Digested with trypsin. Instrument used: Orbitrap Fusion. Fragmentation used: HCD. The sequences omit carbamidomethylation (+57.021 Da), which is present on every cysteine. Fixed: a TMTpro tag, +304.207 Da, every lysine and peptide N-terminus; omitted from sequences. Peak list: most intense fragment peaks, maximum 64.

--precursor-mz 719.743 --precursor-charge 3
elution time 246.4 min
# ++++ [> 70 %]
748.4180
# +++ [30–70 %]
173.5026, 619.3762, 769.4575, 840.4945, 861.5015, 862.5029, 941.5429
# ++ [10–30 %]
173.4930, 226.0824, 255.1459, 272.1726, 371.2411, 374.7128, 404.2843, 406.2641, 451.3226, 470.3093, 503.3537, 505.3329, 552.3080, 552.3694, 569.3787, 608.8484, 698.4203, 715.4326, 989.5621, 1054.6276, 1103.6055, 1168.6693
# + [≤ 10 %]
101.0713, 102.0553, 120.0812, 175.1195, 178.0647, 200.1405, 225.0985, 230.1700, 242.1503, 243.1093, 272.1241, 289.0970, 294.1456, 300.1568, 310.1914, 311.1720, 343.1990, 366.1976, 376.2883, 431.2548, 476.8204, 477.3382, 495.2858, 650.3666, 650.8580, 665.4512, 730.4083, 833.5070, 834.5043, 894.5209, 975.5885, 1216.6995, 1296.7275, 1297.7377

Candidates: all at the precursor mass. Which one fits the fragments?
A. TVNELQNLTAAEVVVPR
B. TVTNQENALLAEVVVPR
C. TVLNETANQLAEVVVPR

The answer is TVNELQNLTAAEVVVPR, option A.

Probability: 99%
Peak annotations: 101.0713 is immonium Q | 102.0553 is immonium E | 175.1195 is y1 | 242.1503 is internal-LQ | 243.1093 is internal-QN | 255.1459 is y2-NH3 | 272.1241 is internal-AAE | 272.1726 is y2 | 300.1568 is internal-AEV | 371.2411 is y3 | 406.2641 is b1 | 470.3093 is y4 | 477.3382 is a2 | 505.3329 is b2 | 569.3787 is y5 | 619.3762 is b3 | 698.4203 is y6 | 730.4083 is b4-H2O | 748.4180 is b4 | 769.4575 is y7 | 833.5070 is a5 | 834.5043 is a5 13C | 840.4945 is y8 | 861.5015 is b5 | 941.5429 is y9 | 989.5621 is b6 | 1054.6276 is y10 | 1103.6055 is b7 | 1168.6693 is y11 | 1216.6995 is b8 | 1296.7275 is y12 | 1297.7377 is y12 13C
Probably co-isolated: VVPDFICQGGDITK (3+), giving 451.3226 is y1 | 503.3537 is b2 | 552.3694 is y2 | 665.4512 is y3 | 715.4326 is b4 | 862.5029 is b5 | 894.5209 is y6 | 975.5885 is b6